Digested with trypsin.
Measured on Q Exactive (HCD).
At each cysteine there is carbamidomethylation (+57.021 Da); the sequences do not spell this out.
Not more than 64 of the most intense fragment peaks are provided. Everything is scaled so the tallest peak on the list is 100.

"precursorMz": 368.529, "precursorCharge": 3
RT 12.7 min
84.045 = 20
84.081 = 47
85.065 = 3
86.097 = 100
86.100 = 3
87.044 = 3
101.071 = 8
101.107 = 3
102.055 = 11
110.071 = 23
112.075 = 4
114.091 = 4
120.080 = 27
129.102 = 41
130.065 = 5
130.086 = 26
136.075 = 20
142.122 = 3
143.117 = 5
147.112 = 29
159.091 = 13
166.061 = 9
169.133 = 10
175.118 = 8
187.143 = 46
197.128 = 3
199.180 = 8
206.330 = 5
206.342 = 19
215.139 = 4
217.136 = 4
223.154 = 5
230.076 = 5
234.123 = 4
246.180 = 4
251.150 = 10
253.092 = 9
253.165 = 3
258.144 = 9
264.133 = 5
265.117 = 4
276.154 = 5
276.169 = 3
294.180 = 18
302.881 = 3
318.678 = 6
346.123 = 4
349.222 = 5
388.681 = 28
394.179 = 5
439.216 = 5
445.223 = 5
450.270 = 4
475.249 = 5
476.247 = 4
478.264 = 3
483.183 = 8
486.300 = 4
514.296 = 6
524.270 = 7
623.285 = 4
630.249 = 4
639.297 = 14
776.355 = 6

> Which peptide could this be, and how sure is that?
TIIHDTQ[Deamidated]FK
Match probability: 98%

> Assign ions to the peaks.
imm. K-NH3 84.08 | imm. L/I 86.10 | imm. K 101.11 | imm. H 110.07 | imm. F 120.08 | y1-H2O 129.10 | y1-NH3 130.09 | y1 147.11 | a2 187.14 | b2-H2O 197.13 | b2 215.14 | int(IH-CO) 223.15 | int(IH) 251.15 | int(HD) 253.09 | y2-H2O 276.17 | y2 294.18 | int(DTQ[Deamidated]) 346.12 | y6(2+) 388.68 | y7(2+) 445.22 | int(HDTQ[Deamidated]) 483.18 | y4 524.27 | y5 639.30 | y6 776.36

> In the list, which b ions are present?
b2.

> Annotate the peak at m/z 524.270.
At m/z 524.270: y4, corresponding to the last 4 residues (TQFK), charge 1+.

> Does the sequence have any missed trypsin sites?
No, none.

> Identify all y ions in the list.
y1, y2, y4, y5, y6 and y7.